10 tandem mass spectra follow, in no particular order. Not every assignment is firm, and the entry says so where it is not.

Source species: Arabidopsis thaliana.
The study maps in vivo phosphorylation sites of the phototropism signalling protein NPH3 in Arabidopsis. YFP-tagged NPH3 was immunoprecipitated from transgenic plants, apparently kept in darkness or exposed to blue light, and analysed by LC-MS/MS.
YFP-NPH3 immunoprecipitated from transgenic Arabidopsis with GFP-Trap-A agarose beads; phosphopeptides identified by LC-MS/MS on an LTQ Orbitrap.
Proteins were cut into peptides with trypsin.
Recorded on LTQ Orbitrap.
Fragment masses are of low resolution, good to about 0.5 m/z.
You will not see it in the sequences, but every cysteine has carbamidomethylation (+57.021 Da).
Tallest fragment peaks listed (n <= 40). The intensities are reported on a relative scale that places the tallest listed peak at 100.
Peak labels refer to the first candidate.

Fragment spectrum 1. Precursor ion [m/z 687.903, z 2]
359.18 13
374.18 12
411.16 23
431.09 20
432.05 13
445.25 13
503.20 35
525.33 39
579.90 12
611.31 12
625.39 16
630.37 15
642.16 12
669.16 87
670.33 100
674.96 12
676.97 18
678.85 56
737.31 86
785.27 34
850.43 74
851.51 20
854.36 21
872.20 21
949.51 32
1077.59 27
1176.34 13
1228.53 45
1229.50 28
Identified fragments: 374.18 -> y3 +QVK, 503.20 -> y4 +E, 737.31 -> y6 +FS, 850.43 -> y7 +L, 949.51 -> y8 +V, 1077.59 -> y9 +Q, 1176.34 -> y10 +V, 525.33 -> b5, 785.27 -> b7 +LF, 1228.53 -> b11, 579.90 -> y10-H2O^2+, 854.36 -> b8-H2O, 678.85 -> parent-H2O^2+, 851.51 -> y7 iso1, 1229.50 -> b11 iso1
Peptide: VVVQVLFSEQVK
Probability correct: 99%
Theoretical neutral mass: 1373.7919 Da
Residues the ladder does not order: Q10-V11

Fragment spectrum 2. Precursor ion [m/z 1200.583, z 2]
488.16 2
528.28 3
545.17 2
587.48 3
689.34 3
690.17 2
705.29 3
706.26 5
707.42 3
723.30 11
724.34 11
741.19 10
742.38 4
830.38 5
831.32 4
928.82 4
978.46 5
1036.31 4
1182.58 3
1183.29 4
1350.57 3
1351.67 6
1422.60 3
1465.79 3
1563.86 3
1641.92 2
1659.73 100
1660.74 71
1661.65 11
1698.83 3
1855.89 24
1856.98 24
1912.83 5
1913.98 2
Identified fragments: 488.16 -> y4, 587.48 -> y5 +V, 978.46 -> y8 +FED, 1350.57 -> y10 +WW, 1465.79 -> y11 +D, 1659.73 -> y13 +PP, 830.38 -> y13^2+, 1855.89 -> y15 +PV, 1036.31 -> y17^2+ +SQ, 545.17 -> b5, 741.19 -> b7 +PV, 1422.60 -> b12, 1698.83 -> b14 +FE, 1912.83 -> b16 +DV, 1641.92 -> y13-H2O, 528.28 -> b5-NH3, 723.30 -> b7-H2O, 724.34 -> b7-NH3, 742.38 -> b7 iso1, 1660.74 -> y13 iso1, 1856.98 -> y15 iso1, 1913.98 -> b16 iso1
Peptide: NTNSQPVPPDWWFEDVSILR
Probability correct: 99%
Theoretical neutral mass: 2399.1546 Da
Residues the ladder does not order: N1-N3, S4-Q5, P6-V7, F13-E14, S17-R20

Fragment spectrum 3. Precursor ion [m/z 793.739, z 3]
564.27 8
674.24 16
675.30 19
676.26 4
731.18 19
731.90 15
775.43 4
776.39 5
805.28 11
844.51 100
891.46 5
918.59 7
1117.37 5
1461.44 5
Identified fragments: 805.28 -> y7, 918.59 -> y8 +L, 891.46 -> b8, 1461.44 -> b13, 731.18 -> b13^2+, 1117.37 -> b20^2+, 674.24 -> b6-H2O or y6-H2O, 844.51 -> y15^2+ or b15^2+
Peptide: VGMQFEQATLQDLLIPGYNNK
Probability correct: 60%

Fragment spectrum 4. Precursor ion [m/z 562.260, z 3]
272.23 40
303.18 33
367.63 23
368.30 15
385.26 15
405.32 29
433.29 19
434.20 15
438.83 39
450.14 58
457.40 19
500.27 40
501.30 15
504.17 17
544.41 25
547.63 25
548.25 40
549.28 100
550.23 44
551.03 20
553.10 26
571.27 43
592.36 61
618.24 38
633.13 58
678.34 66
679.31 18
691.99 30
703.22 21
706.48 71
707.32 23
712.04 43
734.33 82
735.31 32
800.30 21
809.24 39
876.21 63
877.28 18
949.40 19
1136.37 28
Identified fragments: 303.18 -> y2 +QR, 450.14 -> y3 +M[+15.9949], 549.28 -> y4 +V, 678.34 -> y5 +E, 809.24 -> y6 +M, 405.32 -> y6^2+, 712.04 -> y11^2+, 633.13 -> b5, 876.21 -> b7 +NE, 438.83 -> b7^2+, 504.17 -> b8^2+ +M, 1136.37 -> b9 +E, 618.24 -> b10^2+ +V, 691.99 -> b11^2+ +M[+15.9949], 703.22 -> y11-NH3^2+ or y11-H2O^2+, 550.23 -> y4 iso1, 679.31 -> y5 iso1, 877.28 -> b7 iso1
Peptide: YVELQNEMEVM[+15.9949]QR
Probability correct: 99%
Theoretical neutral mass: 1683.7596 Da
Residues the ladder does not order: Y1-V2, E3-Q5, N6-E7, Q12-R13

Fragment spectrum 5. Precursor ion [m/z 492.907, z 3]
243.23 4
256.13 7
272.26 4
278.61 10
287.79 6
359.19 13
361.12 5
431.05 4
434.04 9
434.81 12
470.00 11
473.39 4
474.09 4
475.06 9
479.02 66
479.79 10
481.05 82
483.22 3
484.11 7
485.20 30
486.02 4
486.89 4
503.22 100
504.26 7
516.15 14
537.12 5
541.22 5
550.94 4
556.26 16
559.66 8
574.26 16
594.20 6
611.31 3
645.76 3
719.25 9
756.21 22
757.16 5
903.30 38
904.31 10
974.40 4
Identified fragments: 272.26 -> y2 +PR, 359.19 -> y3 +S, 503.22 -> y5 +GS, 574.26 -> y6 +A, 287.79 -> y6^2+, 361.12 -> y7^2+ +F, 611.31 -> y12^2+, 256.13 -> b3 +APS, 541.22 -> b6 +PST, 756.21 -> b8 +TN, 903.30 -> b9 +F, 974.40 -> b10 +A, 516.15 -> b11^2+ +G, 559.66 -> b12^2+ +S, 485.20 -> y5-H2O, 556.26 -> y6-H2O, 645.76 -> y13-H2O^2+, 479.02 -> b10-H2O^2+, 594.20 -> b13-H2O^2+, 486.02 -> y5-H2O iso1, 504.26 -> y5 iso1, 757.16 -> b8 iso1, 904.31 -> b9 iso1
Peptide: APSPSTTNFAGSSPR
Probability correct: 99%
Theoretical neutral mass: 1475.7005 Da
Residues the ladder does not order: A1-S3, P4-T6, T7-N8, P14-R15

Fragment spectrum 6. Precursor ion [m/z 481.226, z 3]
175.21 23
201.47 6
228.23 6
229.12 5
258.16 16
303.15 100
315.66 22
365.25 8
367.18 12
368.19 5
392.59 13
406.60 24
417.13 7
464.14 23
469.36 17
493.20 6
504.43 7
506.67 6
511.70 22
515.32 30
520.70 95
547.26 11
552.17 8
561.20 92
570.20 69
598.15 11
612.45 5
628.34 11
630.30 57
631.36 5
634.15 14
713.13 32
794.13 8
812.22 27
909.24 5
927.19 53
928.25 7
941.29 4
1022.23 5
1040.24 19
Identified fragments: 175.21 -> y1 +R, 303.15 -> y2 +Q, 201.47 -> y3^2+ +V, 515.32 -> y4 +L, 258.16 -> y4^2+, 630.30 -> y5 +D, 315.66 -> y5^2+, 365.25 -> y6^2+ +V, 504.43 -> y8^2+ +YD, 628.34 -> y10^2+ +TM[+15.9949], 598.15 -> b5, 713.13 -> b6 +D, 812.22 -> b7 +V, 406.60 -> b7^2+, 927.19 -> b8 +D, 464.14 -> b8^2+, 1040.24 -> b9 +L, 520.70 -> b9^2+, 570.20 -> b10^2+ +V, 634.15 -> b11^2+ +Q, 612.45 -> y5-H2O, 417.13 -> b4-H2O, 909.24 -> b8-H2O, 1022.23 -> b9-H2O, 511.70 -> b9-H2O^2+, 561.20 -> b10-H2O^2+, 631.36 -> y5 iso1, 928.25 -> b8 iso1
Peptide: GETM[+15.9949]YDVDLVQR
Probability correct: 99%
Theoretical neutral mass: 1440.6555 Da
Residues the ladder does not order: G1-E2, T3-M4

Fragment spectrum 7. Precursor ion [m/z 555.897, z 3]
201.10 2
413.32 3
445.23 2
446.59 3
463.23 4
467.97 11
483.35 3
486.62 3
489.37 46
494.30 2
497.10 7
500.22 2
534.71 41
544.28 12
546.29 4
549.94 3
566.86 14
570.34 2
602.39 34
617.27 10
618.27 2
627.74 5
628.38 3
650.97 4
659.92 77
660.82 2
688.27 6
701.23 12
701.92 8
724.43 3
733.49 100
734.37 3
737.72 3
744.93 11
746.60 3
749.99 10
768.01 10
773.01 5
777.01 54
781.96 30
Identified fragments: 546.29 -> y4, 617.27 -> y5 +A, 688.27 -> y6 +A, 413.32 -> y7^2+ +H, 566.86 -> y9^2+ +CM[+15.9949], 602.39 -> y10^2+ +A, 659.92 -> y11^2+ +D, 733.49 -> y12^2+ +M[+15.9949], 777.01 -> y13^2+ +S, 201.10 -> b2 +LS, 463.23 -> b4 +M[+15.9949]D, 746.60 -> b13^2+, 768.01 -> y13-H2O^2+, 445.23 -> b4-H2O, 489.37 -> y12^3+ or b8^2+, 618.27 -> y5 iso1
Peptide: LSM[+15.9949]DACM[+15.9949]HAAQNER
Probability correct: 99%
Theoretical neutral mass: 1664.6705 Da
Residues the ladder does not order: C6-M7, Q11-E13

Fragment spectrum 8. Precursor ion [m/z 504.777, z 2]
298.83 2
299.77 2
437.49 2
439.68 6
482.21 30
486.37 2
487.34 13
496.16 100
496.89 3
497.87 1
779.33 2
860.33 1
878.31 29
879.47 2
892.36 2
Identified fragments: -
Peptide: no reliable match

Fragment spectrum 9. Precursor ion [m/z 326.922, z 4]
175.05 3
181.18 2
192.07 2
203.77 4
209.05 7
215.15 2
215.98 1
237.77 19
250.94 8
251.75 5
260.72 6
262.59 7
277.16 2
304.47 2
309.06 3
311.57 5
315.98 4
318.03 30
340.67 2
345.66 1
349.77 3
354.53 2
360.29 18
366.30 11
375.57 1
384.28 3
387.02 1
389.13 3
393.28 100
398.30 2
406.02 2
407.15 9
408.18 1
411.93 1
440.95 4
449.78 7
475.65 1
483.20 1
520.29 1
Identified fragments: 349.77 -> y5^2+, 393.28 -> y6^2+ +S, 449.78 -> y7^2+ +L, 366.30 -> y9^3+ +PT, 209.05 -> b2 +AH, 407.15 -> b4 +PT, 260.72 -> b5^2+ +L, 408.18 -> b4 iso1
Peptide: AHPTLSEHERK
Probability correct: 85%
Theoretical neutral mass: 1303.6633 Da
Residues the ladder does not order: A1-H2, P3-T4, E7-K11

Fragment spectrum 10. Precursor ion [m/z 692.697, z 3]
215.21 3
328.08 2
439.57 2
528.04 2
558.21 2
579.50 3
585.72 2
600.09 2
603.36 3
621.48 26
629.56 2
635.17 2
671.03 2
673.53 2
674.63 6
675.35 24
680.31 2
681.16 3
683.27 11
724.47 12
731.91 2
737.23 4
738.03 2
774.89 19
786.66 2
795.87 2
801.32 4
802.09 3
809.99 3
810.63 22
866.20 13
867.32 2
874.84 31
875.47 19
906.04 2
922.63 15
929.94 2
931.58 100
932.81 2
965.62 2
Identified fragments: 674.63 -> y6, 724.47 -> y13^2+, 774.89 -> y14^2+ +T, 810.63 -> y15^2+ +A, 874.84 -> y16^2+ +E, 931.58 -> y17^2+ +I, 621.48 -> y17^3+, 215.21 -> b2 +TL, 629.56 -> b6, 922.63 -> y17-H2O^2+, 600.09 -> b11-H2O^2+, 866.20 -> b16^2+ or y16-H2O^2+
Peptide: TLIEATPQSFQEGWAAAKK
Probability correct: 98%
Theoretical neutral mass: 2075.0688 Da
Protein match: Root phototropism protein 3 (RPT3, Q9FMF5)
Residues the ladder does not order: T1-L2, P7-G13, W14-K19